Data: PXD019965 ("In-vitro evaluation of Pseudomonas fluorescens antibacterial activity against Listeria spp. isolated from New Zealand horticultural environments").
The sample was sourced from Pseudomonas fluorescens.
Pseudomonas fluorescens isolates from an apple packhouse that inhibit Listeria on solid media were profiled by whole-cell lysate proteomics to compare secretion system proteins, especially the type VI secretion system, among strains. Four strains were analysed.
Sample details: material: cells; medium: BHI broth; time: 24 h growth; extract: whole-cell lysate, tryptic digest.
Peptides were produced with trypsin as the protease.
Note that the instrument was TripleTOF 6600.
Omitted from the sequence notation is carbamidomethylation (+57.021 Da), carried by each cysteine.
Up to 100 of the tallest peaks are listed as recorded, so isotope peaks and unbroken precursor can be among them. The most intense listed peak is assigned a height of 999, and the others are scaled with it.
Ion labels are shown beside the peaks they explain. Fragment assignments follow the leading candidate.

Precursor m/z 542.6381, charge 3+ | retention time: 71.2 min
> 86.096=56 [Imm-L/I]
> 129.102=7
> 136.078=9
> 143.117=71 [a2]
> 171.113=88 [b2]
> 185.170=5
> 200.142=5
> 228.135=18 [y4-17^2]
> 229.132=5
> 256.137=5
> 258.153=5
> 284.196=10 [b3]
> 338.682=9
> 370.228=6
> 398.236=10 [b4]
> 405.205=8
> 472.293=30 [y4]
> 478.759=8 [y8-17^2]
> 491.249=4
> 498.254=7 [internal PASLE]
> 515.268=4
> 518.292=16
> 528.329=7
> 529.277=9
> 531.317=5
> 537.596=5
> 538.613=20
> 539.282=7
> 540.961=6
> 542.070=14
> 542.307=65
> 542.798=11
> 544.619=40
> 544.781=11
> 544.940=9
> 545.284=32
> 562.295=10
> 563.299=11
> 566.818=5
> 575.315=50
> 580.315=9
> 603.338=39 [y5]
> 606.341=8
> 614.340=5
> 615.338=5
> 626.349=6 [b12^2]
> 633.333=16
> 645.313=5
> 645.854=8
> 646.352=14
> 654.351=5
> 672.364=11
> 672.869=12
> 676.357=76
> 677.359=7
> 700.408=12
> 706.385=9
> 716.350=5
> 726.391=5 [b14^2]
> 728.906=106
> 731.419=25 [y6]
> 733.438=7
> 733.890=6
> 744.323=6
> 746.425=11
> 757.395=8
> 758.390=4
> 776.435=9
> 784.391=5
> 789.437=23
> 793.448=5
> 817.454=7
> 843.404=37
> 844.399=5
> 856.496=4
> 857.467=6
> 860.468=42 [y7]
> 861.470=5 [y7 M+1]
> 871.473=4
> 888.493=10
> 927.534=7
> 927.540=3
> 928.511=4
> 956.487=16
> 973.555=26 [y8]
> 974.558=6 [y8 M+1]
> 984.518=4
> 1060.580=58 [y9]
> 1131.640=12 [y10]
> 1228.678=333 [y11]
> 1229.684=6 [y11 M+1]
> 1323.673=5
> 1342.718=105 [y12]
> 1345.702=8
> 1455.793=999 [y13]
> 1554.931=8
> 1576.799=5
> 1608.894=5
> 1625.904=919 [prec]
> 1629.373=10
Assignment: AVLNPASLEKMPTVR [high, 99%]
Mods: none | Chemical formula: C71H124N20O21S | Monoisotopic mass: 1624.8971 Da | Bonds covered: 12 of 14 | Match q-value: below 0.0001 | Observed mass: 1624.892 Da